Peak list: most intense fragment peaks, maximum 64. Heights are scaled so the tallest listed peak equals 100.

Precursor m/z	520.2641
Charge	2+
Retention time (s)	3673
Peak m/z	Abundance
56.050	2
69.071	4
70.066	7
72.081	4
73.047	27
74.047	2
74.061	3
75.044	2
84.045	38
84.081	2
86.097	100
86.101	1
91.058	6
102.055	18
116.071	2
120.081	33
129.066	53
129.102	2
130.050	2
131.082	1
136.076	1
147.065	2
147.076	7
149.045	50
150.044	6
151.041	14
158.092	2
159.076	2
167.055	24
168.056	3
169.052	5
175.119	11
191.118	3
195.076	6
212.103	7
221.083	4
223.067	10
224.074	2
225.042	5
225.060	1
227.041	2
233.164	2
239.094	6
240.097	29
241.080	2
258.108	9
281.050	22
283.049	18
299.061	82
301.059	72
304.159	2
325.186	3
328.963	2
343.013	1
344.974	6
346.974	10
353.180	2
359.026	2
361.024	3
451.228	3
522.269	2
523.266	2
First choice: EQIFAFER
ID confidence: very high, 98%
Mods: none
Bond coverage: 5 of 7
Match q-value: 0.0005
Organism: Priestia megaterium
Order not fixed by the main ion series: E1-Q2, I3-F4
Peak assignments:
y1 175.119
y2 304.159
y3 451.228
y4 522.269
b2 258.108
y1-NH3 158.092
b2-H2O 240.097
b2-NH3 241.080
b3-H2O 353.180
a1 102.055
imm(E-H2O) 84.045
imm(L/I) 86.097
imm(F) 120.081

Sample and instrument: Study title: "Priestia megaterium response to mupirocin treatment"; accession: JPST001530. Taxonomy: Priestia megaterium NBRC 15308 = ATCC 14581. The enzyme used for digestion was trypsin. Mass spectrometer used: Q Exactive.